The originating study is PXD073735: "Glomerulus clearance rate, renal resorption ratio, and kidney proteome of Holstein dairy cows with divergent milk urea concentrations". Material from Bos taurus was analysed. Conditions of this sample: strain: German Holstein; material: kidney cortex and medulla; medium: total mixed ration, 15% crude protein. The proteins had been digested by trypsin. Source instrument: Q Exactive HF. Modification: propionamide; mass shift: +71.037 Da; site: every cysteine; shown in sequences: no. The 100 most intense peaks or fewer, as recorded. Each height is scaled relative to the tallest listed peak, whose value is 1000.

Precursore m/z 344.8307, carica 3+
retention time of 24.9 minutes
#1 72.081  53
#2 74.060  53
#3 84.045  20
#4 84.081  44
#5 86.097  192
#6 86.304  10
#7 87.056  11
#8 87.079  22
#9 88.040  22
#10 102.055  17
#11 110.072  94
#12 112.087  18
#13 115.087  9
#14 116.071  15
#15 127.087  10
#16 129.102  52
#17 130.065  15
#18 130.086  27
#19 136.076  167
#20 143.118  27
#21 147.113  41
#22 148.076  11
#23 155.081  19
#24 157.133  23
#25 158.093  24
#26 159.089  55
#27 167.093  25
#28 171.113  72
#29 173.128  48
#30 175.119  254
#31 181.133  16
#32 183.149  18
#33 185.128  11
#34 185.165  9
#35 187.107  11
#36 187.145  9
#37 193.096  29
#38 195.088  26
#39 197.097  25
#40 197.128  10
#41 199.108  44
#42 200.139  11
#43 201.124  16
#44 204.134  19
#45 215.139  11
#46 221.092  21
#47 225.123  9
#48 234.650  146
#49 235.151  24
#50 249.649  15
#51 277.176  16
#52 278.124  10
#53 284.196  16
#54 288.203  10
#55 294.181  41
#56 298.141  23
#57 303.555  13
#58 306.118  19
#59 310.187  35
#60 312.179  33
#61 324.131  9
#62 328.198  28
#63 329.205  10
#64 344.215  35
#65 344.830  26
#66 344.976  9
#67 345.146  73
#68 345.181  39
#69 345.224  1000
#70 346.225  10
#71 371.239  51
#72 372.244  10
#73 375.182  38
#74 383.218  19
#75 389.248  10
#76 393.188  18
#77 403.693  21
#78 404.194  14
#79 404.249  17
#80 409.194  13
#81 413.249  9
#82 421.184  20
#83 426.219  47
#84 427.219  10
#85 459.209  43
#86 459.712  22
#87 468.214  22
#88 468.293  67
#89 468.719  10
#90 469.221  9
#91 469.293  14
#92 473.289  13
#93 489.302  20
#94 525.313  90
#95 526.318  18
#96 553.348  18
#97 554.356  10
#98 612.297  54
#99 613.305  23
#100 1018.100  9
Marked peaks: y1+ +R = 175.12, y2+ +H = 312.18, y3+ +N = 426.22, y4+ +W = 612.30, y5++ +H = 375.18, y6++ +G = 403.69, y7++ +E = 468.21, b4+ = 421.18, y1-NH3+ = 158.09, y3-NH3+ = 409.19, y4-NH3++ = 298.14, y7-H2O++ = 459.21, a2+ = 199.11, a4+ = 393.19, parent+++ = 344.83, int EGH-H2O = 306.12, int EGH = 324.13, immonium E-H2O = 84.05, immonium N = 87.06, immonium E = 102.06, immonium H = 110.07, immonium R-NH3 = 112.09, immonium W = 159.09, y6++ isotope = 404.19, y3+ isotope = 427.22, y7-H2O++ isotope = 459.71, y7++ isotope = 468.72, y7++ 2nd isotope = 469.22, y4+ isotope = 613.31
ID: PEGHWNHR [0.99]
Mods: none
Formula: C45H61N17O12
Calculated monoisotopic mass: 1031.4686 Da
Error: +1.7 ppm
Intensity explained: 24%
Bond coverage: 7 of 7
Measured neutral mass: 1031.470 Da
Stretches of unproven order: none